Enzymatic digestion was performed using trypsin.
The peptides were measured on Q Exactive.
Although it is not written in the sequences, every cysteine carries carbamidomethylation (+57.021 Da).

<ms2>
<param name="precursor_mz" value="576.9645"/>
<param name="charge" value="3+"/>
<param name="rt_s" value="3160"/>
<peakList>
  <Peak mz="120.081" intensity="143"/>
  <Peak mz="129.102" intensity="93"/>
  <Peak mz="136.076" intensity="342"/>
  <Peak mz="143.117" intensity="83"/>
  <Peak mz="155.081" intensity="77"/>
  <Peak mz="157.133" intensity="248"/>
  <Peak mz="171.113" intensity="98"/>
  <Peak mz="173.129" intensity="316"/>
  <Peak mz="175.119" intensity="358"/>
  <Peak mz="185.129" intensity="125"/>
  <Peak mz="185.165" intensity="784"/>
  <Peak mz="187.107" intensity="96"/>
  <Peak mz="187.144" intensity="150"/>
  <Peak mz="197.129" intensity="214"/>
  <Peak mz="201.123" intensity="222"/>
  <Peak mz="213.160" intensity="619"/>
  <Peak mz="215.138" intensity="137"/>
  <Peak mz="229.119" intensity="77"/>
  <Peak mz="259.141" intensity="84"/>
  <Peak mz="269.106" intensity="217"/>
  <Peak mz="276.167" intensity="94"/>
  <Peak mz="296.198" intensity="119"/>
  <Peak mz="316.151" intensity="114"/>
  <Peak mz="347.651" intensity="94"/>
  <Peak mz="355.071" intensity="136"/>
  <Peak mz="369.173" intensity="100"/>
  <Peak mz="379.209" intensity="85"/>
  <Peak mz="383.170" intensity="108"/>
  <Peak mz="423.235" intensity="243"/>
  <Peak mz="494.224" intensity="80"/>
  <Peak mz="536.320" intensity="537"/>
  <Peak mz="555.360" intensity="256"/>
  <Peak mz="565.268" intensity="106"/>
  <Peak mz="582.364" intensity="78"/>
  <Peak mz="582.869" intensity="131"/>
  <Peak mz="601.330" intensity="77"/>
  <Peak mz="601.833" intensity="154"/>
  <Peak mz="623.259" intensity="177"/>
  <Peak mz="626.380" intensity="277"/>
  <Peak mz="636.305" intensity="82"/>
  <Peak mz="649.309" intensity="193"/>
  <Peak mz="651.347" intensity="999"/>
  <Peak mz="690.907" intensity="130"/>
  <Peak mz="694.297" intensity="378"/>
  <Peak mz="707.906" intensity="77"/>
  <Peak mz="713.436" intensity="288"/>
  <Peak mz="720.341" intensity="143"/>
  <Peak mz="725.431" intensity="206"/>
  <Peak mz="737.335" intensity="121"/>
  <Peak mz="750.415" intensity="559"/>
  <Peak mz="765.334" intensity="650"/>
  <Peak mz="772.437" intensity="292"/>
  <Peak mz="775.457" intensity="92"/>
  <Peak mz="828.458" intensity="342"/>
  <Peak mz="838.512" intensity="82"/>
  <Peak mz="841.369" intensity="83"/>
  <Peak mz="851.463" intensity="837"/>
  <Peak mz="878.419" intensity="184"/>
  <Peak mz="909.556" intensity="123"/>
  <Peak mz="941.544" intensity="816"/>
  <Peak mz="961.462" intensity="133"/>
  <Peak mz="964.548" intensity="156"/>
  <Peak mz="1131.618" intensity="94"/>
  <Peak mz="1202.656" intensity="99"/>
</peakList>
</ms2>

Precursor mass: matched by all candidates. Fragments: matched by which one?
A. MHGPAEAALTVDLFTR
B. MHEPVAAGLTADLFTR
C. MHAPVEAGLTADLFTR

A, i.e. MHGPAEAALTVDLFTR. Matches (b and y ions) = 15 for A, 6 for B and 6 for C.

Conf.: firm
Ions assigned:
ion	m/z
y1+	175.12
y2+	276.17
y3+	423.24
y4+	536.32
y5+	651.35
y6+	750.42
y7+	851.46
y8+	964.55
b2+	269.11
b6+	623.26
b7+	694.30
b7++	347.65
b8+	765.33
b8++	383.17
b9+	878.42
y2-NH3+	259.14
b10-H2O+	961.46
a8+	737.34
GP internal	155.08
AL-CO internal	157.13
TV-CO internal	173.13
AL internal	185.13
LT-CO internal	187.14
LT-H2O internal	197.13
TV internal	201.12
LT internal	215.14
DL internal	229.12
TVD internal	316.15
imm. F	120.08